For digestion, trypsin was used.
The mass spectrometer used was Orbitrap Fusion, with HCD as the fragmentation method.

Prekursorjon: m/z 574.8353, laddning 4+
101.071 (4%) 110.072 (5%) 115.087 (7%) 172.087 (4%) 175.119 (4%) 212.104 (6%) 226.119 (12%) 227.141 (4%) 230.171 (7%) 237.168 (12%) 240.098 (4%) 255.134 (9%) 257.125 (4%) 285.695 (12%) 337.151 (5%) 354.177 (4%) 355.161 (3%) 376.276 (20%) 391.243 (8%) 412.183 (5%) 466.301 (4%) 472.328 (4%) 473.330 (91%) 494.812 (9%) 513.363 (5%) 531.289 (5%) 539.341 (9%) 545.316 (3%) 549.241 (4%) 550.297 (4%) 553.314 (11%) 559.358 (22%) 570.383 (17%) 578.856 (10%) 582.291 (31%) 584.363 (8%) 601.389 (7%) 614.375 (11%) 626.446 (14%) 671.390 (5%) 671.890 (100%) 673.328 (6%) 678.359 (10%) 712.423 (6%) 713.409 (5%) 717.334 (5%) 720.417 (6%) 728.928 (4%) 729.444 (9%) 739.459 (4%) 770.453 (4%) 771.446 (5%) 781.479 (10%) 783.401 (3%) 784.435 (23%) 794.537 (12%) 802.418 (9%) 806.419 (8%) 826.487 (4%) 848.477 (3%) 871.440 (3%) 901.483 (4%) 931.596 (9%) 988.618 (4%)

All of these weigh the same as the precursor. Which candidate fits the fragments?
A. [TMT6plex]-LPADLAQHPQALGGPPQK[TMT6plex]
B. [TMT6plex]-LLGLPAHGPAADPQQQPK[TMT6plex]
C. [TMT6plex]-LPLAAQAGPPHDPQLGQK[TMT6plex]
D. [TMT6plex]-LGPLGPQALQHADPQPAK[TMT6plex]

[TMT6plex]-LLGLPAHGPAADPQQQPK[TMT6plex], option B.

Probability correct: 99%
Peaks accounted for: 671.890 [b12++] | 473.330 [y2] | 376.276 [y1] | 626.446 [b4] | 226.119 [PQ internal] | 794.537 [b6] | 237.168 [y2++] | 614.375 [b11++] | 578.856 [b10++] | 729.444 [y4] | 931.596 [b7] | 494.812 [b8++] | 584.363 [y3-NH3] | 601.389 [y3] | 230.171 [intact tag] | 720.417 [b13++] | 712.423 [y4-NH3] | 412.183 [ADPQ internal] | 513.363 [b3] | 110.072 [imm(H)] | 101.071 [imm(Q)] | 466.301 [b7++] | 257.125 [QQ internal] | 354.177 [PQQ internal] | 988.618 [b8] | 355.161 [PAAD internal] | 848.477 [b15++]